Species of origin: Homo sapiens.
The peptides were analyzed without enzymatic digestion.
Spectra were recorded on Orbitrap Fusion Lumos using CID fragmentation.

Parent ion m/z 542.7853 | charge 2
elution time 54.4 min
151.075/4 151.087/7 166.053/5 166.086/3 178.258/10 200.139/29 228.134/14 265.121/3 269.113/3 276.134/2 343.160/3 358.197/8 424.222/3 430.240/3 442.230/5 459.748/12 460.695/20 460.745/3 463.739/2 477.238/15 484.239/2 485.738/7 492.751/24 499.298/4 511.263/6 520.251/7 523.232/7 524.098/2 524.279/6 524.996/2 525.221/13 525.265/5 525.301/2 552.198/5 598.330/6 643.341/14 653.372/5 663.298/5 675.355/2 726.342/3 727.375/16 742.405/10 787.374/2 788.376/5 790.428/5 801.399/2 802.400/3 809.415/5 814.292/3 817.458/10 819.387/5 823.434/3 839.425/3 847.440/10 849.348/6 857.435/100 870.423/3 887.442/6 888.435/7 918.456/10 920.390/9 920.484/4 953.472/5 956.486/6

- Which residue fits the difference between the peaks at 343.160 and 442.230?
  Gap 99.070: valine (V), residue mass 99.068.

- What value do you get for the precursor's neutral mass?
  First m/z − 1.00728, then × 2: 1083.556 Da.

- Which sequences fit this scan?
  * NIDVREPEL (99%)

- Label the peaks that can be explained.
  358.197 is y3 +PEL, 643.341 is y5 +RE, 742.405 is y6 +V, 857.435 is y7 +D, 228.134 is b2 +NI, 343.160 is b3 +D, 442.230 is b4 +V, 598.330 is b5 +R, 727.375 is b6 +E, 953.472 is b8 +PE, 477.238 is b8^2+, 839.425 is y7-H2O, 424.222 is b4-H2O, 200.139 is a2